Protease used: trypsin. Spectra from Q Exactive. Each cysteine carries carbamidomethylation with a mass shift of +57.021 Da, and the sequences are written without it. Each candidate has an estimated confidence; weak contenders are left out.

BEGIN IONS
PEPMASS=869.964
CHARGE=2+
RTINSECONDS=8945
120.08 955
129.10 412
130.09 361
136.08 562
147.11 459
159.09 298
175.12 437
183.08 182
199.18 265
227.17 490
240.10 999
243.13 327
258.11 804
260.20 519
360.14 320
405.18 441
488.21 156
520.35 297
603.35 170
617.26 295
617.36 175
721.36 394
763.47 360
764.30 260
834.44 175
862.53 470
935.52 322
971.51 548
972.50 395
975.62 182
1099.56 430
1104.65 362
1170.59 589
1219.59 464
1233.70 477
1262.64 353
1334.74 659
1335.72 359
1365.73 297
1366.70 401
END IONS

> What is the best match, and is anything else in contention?
[Acetyl]-ASGFTEEIVKDFIIK, probability 0.99

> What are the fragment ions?
- b3-18, 240.10
- immonium F, 120.08
- b3, 258.11
- y11, 1334.74
- y2, 260.20
- y10, 1233.70
- y7, 862.53
- b11, 1219.59
- y1, 147.11
- b4, 405.18
- y1-18, 129.10
- y9, 1104.65
- y1-17, 130.09
- y6, 763.47
- int(EI), 243.13
- int(TEE), 360.14
- y4, 520.35
- b6-18, 617.26
- b7, 764.30
- b2-18, 183.08
- y8, 975.62
- y10^2, 617.36
- b5-18, 488.21
Likely also present: LILEVAQHLGENFVR, 2+, precursor 869.48. Ions: y1 175.12, b2 227.17, y6 721.36, y7 834.44, y9 1099.56, y10 1170.59